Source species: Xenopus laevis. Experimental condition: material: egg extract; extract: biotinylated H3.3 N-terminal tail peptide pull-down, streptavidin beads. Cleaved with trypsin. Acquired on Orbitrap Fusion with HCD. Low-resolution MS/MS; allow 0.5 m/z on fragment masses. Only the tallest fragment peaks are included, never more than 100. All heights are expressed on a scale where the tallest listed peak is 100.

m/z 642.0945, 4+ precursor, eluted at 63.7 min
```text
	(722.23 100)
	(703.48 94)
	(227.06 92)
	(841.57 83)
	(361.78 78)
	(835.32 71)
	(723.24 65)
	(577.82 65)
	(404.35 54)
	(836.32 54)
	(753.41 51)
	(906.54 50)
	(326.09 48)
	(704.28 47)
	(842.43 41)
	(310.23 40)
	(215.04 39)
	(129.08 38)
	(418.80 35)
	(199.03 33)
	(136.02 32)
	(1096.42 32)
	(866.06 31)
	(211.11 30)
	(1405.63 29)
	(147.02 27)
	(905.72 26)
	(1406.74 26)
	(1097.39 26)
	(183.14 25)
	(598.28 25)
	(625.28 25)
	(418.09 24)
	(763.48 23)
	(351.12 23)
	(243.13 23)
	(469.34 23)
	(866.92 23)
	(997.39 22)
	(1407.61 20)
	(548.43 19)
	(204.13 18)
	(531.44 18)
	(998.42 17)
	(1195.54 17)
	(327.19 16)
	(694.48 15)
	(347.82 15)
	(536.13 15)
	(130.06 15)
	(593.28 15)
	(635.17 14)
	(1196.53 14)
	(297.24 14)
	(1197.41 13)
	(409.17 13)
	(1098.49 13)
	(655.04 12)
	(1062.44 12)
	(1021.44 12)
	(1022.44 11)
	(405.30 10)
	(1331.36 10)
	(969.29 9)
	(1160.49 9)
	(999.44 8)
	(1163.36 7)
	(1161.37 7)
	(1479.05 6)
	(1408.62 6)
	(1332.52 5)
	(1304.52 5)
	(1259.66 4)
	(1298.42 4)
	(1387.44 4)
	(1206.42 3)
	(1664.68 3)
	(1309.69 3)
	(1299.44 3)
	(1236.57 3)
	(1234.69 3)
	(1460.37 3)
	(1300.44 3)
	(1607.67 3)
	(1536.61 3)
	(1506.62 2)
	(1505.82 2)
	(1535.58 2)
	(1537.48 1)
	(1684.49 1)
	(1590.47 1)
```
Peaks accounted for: 147.02 y_1, 310.23 y_2, 199.03 y_3++, 625.28 y_5, 753.41 y_6, 997.39 y_8, 1096.42 y_9, 1195.54 y_10, 598.28 y_10++, 655.04 y_11++, 1405.63 y_12, 703.48 y_12++, 469.34 y_12+++, 866.06 y_15++, 577.82 y_15+++, 351.12 b_3, 593.28 b_5, 297.24 b_5++, 722.23 b_6, 361.78 b_6++, 835.32 b_7, 418.09 b_7++, 531.44 b_9++, 1160.49 b_10, 129.08 y_1-H2O, 694.48 y_12-H2O++, 136.02 immonium Y, 998.42 y_8 isotope, 1097.39 y_9 isotope, 1161.37 b_10 isotope, 1196.53 y_10 isotope, 1406.74 y_12 isotope
Best match: GHRIEEIPEVPLVVEDKVESYK
Confidence in the match: 99%
Theoretical neutral mass: 2564.3486 Da | Intensity explained: 49% | Backbone bonds with an ion: 15 of 21 | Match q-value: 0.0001 | Precursor neutral mass: 2564.349 Da